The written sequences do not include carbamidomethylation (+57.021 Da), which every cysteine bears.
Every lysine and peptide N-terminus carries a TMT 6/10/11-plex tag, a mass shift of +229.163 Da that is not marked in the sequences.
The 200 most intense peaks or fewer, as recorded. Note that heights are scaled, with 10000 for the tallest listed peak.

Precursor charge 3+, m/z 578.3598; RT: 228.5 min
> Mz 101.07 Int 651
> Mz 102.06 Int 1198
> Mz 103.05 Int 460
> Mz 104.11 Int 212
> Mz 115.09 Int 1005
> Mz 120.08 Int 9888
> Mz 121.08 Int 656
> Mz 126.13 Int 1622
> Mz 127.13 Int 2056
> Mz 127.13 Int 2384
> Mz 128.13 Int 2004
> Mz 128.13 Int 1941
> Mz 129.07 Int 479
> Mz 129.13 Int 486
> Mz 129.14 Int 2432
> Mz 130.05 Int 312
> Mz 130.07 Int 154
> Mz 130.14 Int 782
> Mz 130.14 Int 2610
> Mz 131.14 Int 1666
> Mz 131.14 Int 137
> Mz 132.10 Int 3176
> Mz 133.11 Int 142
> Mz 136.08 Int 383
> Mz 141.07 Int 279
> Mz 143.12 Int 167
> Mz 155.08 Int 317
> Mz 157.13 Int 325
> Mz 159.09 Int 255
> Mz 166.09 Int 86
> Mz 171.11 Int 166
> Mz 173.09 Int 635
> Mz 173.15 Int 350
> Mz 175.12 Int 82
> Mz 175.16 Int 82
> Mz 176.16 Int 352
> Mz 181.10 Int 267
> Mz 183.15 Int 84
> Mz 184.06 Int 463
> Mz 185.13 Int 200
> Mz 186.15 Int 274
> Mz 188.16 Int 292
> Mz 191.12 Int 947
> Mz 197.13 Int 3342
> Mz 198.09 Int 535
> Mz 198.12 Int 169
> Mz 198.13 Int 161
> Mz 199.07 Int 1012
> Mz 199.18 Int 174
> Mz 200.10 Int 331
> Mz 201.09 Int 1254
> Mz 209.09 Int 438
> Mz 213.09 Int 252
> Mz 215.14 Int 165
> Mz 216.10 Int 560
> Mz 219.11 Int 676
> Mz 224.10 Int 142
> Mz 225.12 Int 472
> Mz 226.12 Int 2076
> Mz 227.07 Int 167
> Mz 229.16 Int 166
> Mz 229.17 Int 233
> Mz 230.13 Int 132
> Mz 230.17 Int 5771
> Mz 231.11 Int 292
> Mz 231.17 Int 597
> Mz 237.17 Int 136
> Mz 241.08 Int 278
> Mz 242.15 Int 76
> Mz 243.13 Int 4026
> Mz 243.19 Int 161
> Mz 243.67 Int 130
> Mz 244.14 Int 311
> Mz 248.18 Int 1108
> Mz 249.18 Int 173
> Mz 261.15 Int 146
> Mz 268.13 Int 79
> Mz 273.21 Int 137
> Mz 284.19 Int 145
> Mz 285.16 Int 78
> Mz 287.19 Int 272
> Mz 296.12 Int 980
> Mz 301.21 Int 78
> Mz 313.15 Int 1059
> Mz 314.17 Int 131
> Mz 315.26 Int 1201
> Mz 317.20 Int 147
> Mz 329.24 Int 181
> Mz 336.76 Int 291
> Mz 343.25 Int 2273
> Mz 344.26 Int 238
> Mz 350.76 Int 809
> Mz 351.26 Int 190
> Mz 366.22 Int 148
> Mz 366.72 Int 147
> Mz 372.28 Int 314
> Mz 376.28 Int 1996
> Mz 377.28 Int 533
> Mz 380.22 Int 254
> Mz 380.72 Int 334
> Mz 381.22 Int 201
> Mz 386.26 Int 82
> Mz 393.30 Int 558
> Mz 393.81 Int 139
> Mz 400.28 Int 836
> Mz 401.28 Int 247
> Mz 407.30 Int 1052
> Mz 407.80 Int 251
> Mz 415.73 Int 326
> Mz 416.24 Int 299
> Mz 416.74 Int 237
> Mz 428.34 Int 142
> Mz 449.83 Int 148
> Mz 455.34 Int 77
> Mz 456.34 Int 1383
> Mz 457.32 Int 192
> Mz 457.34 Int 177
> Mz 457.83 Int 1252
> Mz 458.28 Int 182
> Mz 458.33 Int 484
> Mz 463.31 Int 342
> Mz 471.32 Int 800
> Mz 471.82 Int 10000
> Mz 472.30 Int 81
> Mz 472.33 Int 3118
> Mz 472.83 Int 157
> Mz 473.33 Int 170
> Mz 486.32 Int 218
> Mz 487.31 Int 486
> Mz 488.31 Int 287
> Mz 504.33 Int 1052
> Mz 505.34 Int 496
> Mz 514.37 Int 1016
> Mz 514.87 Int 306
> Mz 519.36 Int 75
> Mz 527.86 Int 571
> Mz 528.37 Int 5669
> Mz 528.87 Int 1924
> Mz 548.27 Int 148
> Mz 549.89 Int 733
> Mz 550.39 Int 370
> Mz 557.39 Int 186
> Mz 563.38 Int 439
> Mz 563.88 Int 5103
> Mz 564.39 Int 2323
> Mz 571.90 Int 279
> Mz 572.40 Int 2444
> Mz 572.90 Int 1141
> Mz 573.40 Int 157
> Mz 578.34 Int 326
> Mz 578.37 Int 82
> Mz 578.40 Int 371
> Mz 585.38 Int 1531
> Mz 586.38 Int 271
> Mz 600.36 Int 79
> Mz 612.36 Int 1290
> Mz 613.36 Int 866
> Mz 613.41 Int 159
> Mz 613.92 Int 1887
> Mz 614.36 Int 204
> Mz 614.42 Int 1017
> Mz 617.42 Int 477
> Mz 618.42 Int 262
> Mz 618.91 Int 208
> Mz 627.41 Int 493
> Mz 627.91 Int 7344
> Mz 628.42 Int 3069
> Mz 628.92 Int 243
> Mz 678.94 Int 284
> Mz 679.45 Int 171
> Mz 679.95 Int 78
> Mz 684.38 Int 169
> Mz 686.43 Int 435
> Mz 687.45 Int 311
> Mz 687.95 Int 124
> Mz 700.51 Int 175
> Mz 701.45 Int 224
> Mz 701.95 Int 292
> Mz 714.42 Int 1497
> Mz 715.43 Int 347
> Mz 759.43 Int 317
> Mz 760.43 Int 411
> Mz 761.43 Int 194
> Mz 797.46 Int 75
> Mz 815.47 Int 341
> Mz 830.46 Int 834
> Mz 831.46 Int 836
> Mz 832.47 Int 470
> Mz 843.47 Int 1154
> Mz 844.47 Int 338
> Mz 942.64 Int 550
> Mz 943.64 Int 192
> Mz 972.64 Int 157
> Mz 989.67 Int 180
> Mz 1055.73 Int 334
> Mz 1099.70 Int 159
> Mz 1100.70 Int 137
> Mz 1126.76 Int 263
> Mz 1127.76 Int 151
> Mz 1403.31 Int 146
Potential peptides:
#1 LKLELAQFAEL (firm, 99%)
Elemental formula: C76[13C]8H139N15[15N]2O21
Calculated mass: 1732.0541 Da
Precursor mass error: +2.0 ppm
Intensity explained: 61%
Backbone bonds with an ion: 10 of 10
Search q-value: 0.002
Protein: ATP synthase subunit alpha, chloroplastic (atpA, Q4G397)
Protein positions: 383-393
Species: Emiliania huxleyi
Specificity: one end was not made by the enzyme
Stretches of unproven order: none
Peaks accounted for: 101.07 [immonium Q] | 102.06 [immonium E] | 120.08 [immonium F] | 121.08 [immonium F iso1] | 126.13 [reporter] | 127.13 [reporter] | 127.13 [reporter] | 128.13 [reporter] | 128.13 [reporter] | 129.13 [reporter] | 129.14 [reporter] | 130.14 [reporter] | 130.14 [reporter] | 131.14 [reporter] | 131.14 [reporter] | 132.10 [y1] | 133.11 [y1 iso1] | 157.13 [internal LA-CO] | 173.09 [internal AE-CO] | 185.13 [internal LA] | 191.12 [internal FA-CO] | 200.10 [internal AQ] | 201.09 [internal AE] | 219.11 [internal FA] | 230.17 [tag ion] | 231.17 [tag ion iso1] | 243.13 [y2-H2O] | 244.14 [y2-H2O iso1] | 261.15 [y2] | 314.17 [y3-H2O] | 315.26 [a1] | 343.25 [b1] | 344.26 [b1 iso1] | 350.76 [b2 2+] | 351.26 [b2 2+ iso1] | 407.30 [b3 2+] | 407.80 [b3 2+ iso1] | 463.31 [b4-NH3 2+] | 471.82 [b4 2+] | 472.33 [b4 2+ iso1] | 472.83 [b4 2+ iso2] | 473.33 [b4 2+ iso3] | 519.36 [b5-H2O 2+] | 528.37 [b5 2+] | 528.87 [b5 2+ iso1] | 563.88 [b6 2+] | 564.39 [b6 2+ iso1] | 618.91 [b7-H2O 2+] | 627.91 [b7 2+] | 628.42 [b7 2+ iso1] | 628.92 [b7 2+ iso2] | 700.51 [b2] | 701.45 [b8 2+] | 701.95 [b8 2+ iso1] | 942.64 [b4] | 943.64 [b4 iso1] | 1055.73 [b5] | 1126.76 [b6] | 1127.76 [b6 iso1]

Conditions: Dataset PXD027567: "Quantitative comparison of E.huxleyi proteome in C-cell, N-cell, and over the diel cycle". Taxonomy: Emiliania huxleyi. Digestion protease: trypsin. Setup: Q Exactive HF, HCD.